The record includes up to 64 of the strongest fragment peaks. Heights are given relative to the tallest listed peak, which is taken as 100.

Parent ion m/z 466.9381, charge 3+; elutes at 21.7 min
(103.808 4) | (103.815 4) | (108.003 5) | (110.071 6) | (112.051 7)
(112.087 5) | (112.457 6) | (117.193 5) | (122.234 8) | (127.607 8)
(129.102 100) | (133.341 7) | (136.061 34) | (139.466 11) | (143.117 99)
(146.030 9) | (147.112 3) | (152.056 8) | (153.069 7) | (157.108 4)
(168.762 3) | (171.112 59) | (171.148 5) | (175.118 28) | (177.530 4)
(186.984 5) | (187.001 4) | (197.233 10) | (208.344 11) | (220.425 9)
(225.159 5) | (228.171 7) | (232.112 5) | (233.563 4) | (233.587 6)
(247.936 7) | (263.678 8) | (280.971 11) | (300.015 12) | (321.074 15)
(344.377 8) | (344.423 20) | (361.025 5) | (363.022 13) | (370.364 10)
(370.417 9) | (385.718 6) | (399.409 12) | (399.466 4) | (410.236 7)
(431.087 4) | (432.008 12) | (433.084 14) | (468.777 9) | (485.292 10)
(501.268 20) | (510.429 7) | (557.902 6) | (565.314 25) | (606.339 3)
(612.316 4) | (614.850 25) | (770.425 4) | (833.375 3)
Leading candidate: AVVKCKPTSPGRR, 99%
Mods: none; Formula: C59H107N21O16S; Theoretical neutral mass: 1397.7925 Da; Intensity explained: 37%; Cleavages seen: 6 of 12; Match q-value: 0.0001; Protein: Large ribosomal subunit protein uL2 (rplB, P60424); Measured neutral mass: 1397.792 Da
Peak assignments: {"112.087": "R-NH3 immonium", "143.117": "a2", "157.108": "y1-H2O", "171.112": "b2", "175.118": "y1", "385.718": "y7++", "410.236": "y11+++", "485.292": "y4", "501.268": "y9++", "565.314": "y10++", "606.339": "y11-NH3++", "614.850": "y11++", "770.425": "y7"}

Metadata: PURE reactions (37 °C, 16 h) digested overnight with trypsin in ammonium bicarbonate; nano-LC C18 (50 cm, 105 min gradient) on Q Exactive Plus, data-dependent top-10 HCD. Experimental condition: material: cell-free expression reaction (PURE system); time: 16 h at 37 °C; extract: tryptic digest. Protease used: trypsin.